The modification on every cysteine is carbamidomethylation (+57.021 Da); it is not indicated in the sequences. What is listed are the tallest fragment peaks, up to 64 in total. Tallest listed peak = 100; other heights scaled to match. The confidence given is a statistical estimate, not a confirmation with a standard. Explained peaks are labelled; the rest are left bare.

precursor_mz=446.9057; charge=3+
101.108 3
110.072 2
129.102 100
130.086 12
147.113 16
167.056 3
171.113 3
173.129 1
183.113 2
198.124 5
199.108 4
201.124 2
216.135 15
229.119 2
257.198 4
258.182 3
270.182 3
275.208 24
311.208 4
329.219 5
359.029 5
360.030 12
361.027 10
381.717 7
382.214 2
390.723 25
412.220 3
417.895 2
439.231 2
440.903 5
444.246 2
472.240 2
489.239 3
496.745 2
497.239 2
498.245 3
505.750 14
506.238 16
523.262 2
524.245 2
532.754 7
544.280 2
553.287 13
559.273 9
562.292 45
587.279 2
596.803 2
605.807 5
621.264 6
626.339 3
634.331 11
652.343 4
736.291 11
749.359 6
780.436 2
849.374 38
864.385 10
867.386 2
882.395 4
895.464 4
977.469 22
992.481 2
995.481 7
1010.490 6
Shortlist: unknown
Measured neutral mass: 1337.695 Da

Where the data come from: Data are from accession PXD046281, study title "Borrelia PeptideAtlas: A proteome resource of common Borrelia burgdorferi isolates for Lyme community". Species sampled: Borreliella burgdorferi.